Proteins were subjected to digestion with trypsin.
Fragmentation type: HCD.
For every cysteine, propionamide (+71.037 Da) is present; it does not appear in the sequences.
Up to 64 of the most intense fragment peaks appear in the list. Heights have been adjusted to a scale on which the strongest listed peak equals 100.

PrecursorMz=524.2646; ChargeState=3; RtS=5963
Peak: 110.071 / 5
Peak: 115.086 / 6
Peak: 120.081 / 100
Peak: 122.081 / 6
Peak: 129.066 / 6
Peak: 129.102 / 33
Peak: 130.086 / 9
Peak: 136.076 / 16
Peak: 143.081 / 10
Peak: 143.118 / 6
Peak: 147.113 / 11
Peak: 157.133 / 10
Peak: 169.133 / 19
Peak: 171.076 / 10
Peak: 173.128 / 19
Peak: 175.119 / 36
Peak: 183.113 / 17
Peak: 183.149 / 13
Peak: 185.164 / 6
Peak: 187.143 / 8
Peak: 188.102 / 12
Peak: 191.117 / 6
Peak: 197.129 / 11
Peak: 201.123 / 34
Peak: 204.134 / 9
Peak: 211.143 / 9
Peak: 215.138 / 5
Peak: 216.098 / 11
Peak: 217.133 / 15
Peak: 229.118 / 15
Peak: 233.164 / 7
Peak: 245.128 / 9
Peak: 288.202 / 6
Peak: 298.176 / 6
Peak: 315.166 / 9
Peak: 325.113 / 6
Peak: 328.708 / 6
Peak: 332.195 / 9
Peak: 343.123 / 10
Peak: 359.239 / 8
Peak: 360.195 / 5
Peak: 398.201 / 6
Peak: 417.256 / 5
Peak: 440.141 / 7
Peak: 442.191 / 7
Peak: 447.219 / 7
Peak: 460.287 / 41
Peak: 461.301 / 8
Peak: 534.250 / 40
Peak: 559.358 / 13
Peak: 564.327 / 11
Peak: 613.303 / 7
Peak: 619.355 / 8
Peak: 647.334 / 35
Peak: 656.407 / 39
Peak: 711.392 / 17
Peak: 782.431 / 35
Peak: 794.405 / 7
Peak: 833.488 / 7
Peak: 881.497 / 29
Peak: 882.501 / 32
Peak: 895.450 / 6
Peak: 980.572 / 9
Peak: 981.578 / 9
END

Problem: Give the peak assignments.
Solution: imm(F) 120.081, y1-H2O 129.102, y1-NH3 130.086, y1 147.113, a2 188.102, y2 204.134, b2 216.098, y3-NH3 315.166, y3 332.195, internal VLM[+15.9949] 360.195, b4-H2O 398.201, y4 447.219, y5 534.250, y6 647.334, y7 794.405, y8 895.450

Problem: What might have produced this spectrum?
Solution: NTTVLM[+15.9949]TFISDQGK
Match confidence: 0.99
Also possible: none close

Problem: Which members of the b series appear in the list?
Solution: b2.

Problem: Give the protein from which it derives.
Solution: Ribosomal protein S18 (rps18, G9FI51, Phaeocystis antarctica), residues 25 to 38.

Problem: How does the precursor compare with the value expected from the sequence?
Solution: The theoretical m/z is 524.2642, which gives an error of +0.7 ppm.

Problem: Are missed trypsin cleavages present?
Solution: Zero missed sites.